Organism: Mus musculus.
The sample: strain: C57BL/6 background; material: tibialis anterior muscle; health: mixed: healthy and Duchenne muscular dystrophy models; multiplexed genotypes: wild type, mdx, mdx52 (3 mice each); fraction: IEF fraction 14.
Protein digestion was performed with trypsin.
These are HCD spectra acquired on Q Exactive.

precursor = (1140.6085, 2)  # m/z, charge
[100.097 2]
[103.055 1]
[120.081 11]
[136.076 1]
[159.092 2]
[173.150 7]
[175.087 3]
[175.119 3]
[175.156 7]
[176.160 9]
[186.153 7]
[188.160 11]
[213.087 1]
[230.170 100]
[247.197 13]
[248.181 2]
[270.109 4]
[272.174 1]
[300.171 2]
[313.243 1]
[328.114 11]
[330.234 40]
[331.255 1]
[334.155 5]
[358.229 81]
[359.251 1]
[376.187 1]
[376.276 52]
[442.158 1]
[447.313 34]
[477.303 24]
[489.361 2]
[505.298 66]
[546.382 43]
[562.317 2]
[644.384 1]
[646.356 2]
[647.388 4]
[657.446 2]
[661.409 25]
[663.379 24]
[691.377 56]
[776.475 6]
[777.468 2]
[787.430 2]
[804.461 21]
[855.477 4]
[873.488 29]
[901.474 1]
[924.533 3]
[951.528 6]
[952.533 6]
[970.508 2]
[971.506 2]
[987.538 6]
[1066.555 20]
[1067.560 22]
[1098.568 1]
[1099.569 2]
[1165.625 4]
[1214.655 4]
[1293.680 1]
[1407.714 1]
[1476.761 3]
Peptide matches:
#1 [TMT6plex]-QFWIFDVQNPDDVAK[TMT6plex], probability 99%
Modified residues: a TMT 6/10/11-plex tag on the N-terminus and a TMT 6/10/11-plex tag on K15
Elemental formula: C101[13C]8H160N22[15N]2O29
Mass error: +1.4 ppm
Bonds covered: 13 of 14
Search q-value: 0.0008
Protein: Platelet glycoprotein 4 (Cd36, Q08857)
Protein's organism: Mus musculus
Ion assignments: 120.081 F immonium, 159.092 W immonium, 213.087 PD internal, 230.170 cleaved tag, 272.174 WI-28 internal, 300.171 WI internal, 328.114 PDD internal, 330.234 a(1), 334.155 FW internal, 358.229 b(1), 359.251 y(1)-17, 376.187 IFD internal, 376.276 y(1), 442.158 NPDD internal, 447.313 y(2), 477.303 a(2), 505.298 b(2), 546.382 y(3), 644.384 y(4)-17, 661.409 y(4), 663.379 a(3), 691.377 b(3), 787.430 b(4)-17, 804.461 b(4), 855.477 y(6)-18, 873.488 y(6), 951.528 b(5), 952.533 b(5) isotope, 970.508 y(7)-17, 971.506 y(7)-17 isotope, 987.538 y(7), 1066.555 b(6), 1067.560 b(6) isotope, 1098.568 y(8)-17, 1165.625 b(7), 1214.655 y(9), 1293.680 b(8), 1476.761 y(11)